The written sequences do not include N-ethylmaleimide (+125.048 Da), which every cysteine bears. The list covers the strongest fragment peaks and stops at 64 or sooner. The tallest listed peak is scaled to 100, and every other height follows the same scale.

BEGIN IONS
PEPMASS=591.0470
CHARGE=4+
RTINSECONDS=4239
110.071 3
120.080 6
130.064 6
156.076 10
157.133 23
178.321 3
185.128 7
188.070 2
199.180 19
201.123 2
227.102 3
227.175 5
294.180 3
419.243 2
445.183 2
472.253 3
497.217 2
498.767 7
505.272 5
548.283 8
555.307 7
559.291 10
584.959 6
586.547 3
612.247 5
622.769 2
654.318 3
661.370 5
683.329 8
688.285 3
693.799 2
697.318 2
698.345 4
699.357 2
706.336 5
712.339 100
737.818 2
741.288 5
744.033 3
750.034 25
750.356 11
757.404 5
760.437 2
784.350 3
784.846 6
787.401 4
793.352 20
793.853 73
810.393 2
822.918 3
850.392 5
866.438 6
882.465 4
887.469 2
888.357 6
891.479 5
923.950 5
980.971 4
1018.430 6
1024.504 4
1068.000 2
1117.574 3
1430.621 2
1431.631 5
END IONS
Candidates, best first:
- LLSSNDSAYRHPEMVLELMR	0.99
Elemental formula: C101H165N29O32S2; Monoisotopic mass: 2360.1617 Da; Error: -1.2 ppm; Intensity explained: 45%; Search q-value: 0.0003; Neutral mass: 2360.159 Da; Order not fixed by the main ion series: Y9-H11, P12-E13, L18-R20
Ions assigned:
mz,ion
712.339,y18+++
750.034,y19+++
199.180,a2+
559.291,y9++
548.283,y4+
683.329,y17+++
866.438,y14++
227.175,b2+
891.479,y7+
661.370,y5+
923.950,y15++
980.971,y16++
787.401,y12++
110.071,imm(H)
654.318,y16+++
586.547,prec-H2O++++
822.918,y13++
1117.574,y9+
227.102,PE internal
419.243,y3+
760.437,y6+
1068.000,y18++
201.123,LS internal

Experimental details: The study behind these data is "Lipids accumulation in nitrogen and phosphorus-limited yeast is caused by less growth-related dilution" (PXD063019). The study's record names Yarrowia lipolytica and Rhodotorula toruloides. Experimental condition: strain: IFO0880; material: cells; method: label-free data-dependent acquisition, Orbitrap Fusion Lumos. The digestion used trypsin. Fragmentation = HCD.